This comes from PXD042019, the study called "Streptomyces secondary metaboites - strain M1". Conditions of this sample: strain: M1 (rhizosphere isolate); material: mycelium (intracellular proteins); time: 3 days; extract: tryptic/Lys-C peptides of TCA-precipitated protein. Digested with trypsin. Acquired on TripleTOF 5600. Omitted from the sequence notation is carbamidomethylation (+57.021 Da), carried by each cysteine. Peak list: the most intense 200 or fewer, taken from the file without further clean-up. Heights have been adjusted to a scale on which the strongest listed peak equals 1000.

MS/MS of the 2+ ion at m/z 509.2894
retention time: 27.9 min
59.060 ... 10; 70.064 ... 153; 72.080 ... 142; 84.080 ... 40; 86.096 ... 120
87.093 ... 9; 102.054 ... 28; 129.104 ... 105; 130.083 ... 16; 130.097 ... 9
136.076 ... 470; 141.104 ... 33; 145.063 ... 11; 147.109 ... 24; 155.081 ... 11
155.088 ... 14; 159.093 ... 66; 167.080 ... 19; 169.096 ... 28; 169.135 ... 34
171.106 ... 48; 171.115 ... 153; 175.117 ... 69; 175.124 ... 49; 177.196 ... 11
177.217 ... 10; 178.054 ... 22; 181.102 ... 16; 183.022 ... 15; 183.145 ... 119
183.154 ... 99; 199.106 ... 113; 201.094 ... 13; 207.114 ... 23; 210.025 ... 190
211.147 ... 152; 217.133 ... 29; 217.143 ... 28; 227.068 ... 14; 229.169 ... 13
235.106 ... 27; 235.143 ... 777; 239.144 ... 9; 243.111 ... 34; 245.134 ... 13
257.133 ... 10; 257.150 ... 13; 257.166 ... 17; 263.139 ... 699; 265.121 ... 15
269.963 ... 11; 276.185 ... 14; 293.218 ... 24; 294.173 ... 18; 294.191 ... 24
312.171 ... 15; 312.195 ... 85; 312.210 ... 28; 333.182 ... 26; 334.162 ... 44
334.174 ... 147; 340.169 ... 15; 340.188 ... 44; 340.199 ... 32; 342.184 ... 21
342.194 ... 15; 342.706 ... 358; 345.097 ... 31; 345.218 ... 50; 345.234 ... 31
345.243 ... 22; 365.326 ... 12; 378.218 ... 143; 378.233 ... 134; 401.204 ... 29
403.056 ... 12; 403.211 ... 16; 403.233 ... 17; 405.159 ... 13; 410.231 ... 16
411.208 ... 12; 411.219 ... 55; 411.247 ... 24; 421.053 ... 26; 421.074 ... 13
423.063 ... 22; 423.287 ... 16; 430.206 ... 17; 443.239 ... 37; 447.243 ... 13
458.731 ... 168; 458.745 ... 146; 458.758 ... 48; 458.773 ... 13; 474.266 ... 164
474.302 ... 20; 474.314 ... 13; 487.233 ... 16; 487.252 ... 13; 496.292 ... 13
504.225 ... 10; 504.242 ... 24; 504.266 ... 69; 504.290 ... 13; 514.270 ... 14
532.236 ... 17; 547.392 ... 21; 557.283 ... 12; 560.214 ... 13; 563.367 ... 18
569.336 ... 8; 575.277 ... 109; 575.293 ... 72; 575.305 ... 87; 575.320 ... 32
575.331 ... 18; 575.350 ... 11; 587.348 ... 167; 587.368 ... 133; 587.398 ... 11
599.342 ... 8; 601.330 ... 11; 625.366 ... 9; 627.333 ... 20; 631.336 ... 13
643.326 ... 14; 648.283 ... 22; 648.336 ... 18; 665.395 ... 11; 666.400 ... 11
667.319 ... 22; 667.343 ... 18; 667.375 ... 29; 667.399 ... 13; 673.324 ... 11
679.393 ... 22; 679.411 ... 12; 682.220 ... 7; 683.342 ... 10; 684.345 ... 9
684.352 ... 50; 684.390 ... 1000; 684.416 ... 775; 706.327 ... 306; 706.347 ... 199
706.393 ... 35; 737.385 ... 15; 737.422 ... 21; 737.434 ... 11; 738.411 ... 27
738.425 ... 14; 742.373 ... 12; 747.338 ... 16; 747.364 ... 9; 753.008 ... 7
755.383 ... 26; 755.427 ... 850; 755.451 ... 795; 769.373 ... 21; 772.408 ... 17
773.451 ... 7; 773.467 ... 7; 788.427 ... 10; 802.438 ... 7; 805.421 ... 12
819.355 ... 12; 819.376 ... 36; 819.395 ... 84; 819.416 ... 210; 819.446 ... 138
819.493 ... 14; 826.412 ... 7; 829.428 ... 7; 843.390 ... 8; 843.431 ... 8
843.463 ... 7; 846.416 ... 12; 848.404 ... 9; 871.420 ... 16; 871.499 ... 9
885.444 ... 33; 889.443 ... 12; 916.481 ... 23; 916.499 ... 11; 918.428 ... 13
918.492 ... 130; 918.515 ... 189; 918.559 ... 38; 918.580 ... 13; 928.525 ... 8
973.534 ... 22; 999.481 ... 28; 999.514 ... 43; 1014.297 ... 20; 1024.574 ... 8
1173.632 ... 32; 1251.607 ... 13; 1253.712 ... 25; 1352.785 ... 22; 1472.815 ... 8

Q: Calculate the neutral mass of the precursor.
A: It is 1016.564 Da, since (m/z − 1.00728) × 2 gives that value.

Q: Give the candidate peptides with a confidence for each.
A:
- VYAPLEAVR	99%

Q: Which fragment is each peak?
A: y1 (175.117), y3 (345.218), y4 (474.266), y5 (587.348), y5^2+ (294.173), y6 (684.416), y6^2+ (342.706), y7 (755.451), y7^2+ (378.218), y8 (918.515), b2 (263.139), b3 (334.174), b8 (843.463), y5-H2O (569.336), y6-H2O (666.400), y6-NH3 (667.375), y7-H2O (737.422), y7-NH3 (738.411), a2 (235.143), internal-AP (169.096), internal-YA-CO (207.114), internal-YA (235.106), internal-PLE (340.188), imm. P (70.064), imm. V (72.080), imm. L/I (86.096), imm. E (102.054), imm. Y (136.076), y7-H2O isotope (738.425)

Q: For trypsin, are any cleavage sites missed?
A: Missed cleavages: none.